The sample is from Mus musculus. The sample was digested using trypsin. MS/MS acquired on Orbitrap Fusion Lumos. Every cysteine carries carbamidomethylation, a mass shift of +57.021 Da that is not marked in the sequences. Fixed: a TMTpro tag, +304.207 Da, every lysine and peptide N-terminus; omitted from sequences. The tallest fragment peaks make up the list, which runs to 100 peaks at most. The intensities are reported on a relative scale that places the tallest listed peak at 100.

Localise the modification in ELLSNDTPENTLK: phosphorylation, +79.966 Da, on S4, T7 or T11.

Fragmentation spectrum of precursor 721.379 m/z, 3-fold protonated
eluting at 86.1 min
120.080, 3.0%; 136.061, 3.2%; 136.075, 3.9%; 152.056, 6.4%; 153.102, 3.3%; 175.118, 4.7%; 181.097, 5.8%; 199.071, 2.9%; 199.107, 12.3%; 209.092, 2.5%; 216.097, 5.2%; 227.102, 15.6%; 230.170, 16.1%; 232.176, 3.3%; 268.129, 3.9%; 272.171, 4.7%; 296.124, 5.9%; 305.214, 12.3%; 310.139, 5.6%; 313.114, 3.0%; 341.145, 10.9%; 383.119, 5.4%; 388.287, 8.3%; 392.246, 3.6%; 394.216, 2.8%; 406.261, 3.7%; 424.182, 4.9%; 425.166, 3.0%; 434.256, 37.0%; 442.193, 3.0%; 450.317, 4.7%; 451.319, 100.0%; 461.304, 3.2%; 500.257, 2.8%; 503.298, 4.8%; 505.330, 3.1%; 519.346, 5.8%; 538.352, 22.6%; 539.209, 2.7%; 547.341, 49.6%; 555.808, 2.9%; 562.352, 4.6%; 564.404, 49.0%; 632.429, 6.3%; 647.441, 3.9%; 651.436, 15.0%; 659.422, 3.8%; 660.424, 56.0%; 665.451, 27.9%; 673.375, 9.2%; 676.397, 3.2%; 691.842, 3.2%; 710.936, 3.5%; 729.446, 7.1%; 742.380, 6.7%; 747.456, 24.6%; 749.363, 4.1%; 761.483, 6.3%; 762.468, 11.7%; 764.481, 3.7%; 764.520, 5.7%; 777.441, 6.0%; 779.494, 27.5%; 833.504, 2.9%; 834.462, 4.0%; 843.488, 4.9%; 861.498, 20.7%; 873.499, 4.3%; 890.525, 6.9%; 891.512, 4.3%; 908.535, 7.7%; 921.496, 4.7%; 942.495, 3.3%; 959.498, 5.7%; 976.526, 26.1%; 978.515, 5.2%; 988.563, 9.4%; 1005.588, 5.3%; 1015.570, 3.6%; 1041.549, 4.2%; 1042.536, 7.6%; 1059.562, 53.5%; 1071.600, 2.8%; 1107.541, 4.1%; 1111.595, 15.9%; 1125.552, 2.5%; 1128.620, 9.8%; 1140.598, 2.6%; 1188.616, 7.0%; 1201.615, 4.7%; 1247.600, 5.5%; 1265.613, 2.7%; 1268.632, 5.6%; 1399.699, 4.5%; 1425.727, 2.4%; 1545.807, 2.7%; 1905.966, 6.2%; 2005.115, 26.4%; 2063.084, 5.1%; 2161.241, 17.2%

With the modification at T7, the peptide reads ELLSNDT[+79.9663]PENTLK. A fit to b4 at 747.456, b5 at 861.498 and b6 at 976.526 is obtained with T7 and not with S4. Checked against y3 at 665.451, y4 at 779.494 and y5 at 908.535: T7 fits, no fit for T11.

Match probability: 0.99
Matched peaks: int(PE-CO) 199.107, int(PE-H2O) 209.092, int(NT) 216.097, int(PE) 227.102, whole tag 305.214, int(PEN) 341.145, a1 406.261, b1 434.256, int(PENT) 442.193, y1 451.319, y6^2+ 503.298, a2 519.346, b2 547.341, y2 564.404, a3 632.429, y3-H2O 647.441, b3 660.424, y3 665.451, b4-H2O 729.446, b4 747.456, y4-H2O 761.483, y4-NH3 762.468, y4 779.494, a5 833.504, b5-H2O 843.488, b5 861.498, y5-H2O 890.525, y5-NH3 891.512, y5 908.535, b6-NH3 959.498, b6 976.526, y6-NH3 988.563, y6 1005.588, b7-H3PO4 1059.562, b10-H3PO4 1399.699